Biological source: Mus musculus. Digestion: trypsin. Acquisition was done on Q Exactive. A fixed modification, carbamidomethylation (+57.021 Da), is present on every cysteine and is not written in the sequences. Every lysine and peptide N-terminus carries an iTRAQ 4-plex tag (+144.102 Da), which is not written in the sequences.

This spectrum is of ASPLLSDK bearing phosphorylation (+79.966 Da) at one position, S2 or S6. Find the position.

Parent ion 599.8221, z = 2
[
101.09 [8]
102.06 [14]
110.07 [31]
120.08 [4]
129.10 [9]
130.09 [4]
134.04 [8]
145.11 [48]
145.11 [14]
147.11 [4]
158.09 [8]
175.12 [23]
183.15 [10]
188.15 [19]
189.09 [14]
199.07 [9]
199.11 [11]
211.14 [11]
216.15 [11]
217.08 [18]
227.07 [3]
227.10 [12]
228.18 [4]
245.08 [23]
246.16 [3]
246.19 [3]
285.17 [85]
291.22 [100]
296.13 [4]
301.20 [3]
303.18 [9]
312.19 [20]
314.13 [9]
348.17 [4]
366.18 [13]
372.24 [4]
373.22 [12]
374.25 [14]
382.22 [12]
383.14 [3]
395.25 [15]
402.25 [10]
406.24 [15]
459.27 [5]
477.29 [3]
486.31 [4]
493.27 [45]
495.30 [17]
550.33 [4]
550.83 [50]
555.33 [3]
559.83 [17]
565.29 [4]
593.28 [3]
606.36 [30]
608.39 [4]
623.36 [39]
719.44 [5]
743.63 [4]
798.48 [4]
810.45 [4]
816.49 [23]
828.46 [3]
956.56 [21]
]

The residue carrying it is S2: AS(ph)PLLSDK. What is seen for y3 at 493.27, y4 at 606.36 and y6 at 816.49 fits S2 and does not fit S6.

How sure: 0.99
Identified fragments:
* 145.11 = cleaved tag
* 183.15 = int PL-28
* 188.15 = a1
* 211.14 = int PL
* 216.15 = b1
* 285.17 = b2-98
* 291.22 = y1
* 382.22 = b3-98
* 383.14 = b2
* 406.24 = y2
* 493.27 = y3
* 495.30 = b4-98
* 550.83 = precursor-98^2
* 565.29 = a4
* 593.28 = b4
* 606.36 = y4
* 608.39 = b5-98
* 719.44 = y5
* 798.48 = y6-18
* 810.45 = b7-98
* 816.49 = y6